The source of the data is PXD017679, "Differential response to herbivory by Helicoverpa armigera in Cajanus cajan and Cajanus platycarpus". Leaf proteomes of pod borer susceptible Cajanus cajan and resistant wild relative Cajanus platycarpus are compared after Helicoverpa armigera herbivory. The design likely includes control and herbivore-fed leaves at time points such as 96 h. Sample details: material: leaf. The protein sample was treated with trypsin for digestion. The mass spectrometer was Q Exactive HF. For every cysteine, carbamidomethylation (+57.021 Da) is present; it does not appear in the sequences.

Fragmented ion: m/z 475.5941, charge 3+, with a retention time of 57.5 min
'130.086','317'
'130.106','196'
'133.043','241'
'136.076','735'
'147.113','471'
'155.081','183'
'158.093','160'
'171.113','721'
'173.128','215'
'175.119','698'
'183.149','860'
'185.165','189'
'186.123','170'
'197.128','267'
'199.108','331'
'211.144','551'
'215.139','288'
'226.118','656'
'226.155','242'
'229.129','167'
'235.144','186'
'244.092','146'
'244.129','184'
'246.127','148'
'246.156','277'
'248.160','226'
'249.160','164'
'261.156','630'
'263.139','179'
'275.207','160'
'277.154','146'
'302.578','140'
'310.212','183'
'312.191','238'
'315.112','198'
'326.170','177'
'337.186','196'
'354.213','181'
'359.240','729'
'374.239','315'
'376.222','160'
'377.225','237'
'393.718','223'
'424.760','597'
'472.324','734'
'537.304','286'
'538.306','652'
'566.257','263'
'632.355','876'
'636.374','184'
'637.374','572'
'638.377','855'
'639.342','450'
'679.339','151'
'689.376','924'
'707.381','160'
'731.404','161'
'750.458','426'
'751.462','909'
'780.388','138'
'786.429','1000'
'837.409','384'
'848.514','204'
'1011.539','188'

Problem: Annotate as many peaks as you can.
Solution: y1 = 175.12 | y2 = 246.16 | y3 = 359.24 | y4 = 472.32 | y5 = 632.36 | y6 = 689.38 | y7 = 786.43 | y7++ = 393.72 | y9 = 1011.54 | b6 = 639.34 | y1-NH3 = 158.09 | y2-NH3 = 229.13 | b4-NH3++ = 199.11 | int(PGC) = 315.11 | int(KPQ) = 354.21 | immonium C(cam) = 133.04

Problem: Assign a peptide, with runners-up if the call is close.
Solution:
- DGLKPQPGCLLAR (confidence 0.99)

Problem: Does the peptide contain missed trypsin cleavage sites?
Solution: The peptide contains none.

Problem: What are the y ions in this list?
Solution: y1, y2, y3, y4, y5, y6, y7 and y9.